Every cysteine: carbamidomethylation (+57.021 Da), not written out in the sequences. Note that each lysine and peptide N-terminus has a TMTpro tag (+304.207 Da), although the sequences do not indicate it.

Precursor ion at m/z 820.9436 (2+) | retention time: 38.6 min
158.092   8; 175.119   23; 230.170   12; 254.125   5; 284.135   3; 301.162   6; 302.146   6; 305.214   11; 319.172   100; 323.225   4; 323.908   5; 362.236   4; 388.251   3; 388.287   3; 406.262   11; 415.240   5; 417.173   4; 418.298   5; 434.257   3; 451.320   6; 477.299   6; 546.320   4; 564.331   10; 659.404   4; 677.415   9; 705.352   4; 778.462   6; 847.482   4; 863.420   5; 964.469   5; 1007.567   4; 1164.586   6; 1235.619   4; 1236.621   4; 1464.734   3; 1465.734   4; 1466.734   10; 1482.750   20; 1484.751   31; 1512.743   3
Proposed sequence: TASLTSAASIDGSR
Assignment confidence: 99%
Runners-up: -
Molecular formula: C61[13C]7H118N18[15N]2O26; Error: +1.5 ppm; Explained intensity: 65%; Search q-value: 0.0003; Neutral mass: 1639.873 Da
Labelled peaks:
319.172 → y3
175.119 → y1
406.262 → b1
305.214 → cleaved tag
564.331 → b3
677.415 → b4
158.092 → y1-NH3
302.146 → y3-NH3
301.162 → y3-H2O
778.462 → b5
1164.586 → y12
477.299 → b2
964.469 → y10
863.420 → y9
705.352 → y7
847.482 → b6-H2O
659.404 → b4-H2O
546.320 → b3-H2O
1236.621 → y13 isotope
417.173 → y4-NH3
1235.619 → y13
1007.567 → b8

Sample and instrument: Species of origin: Rattus norvegicus. The sample: material: whole brain. Digestion of the proteins employed trypsin. Instrument = Orbitrap Fusion; fragmentation = HCD.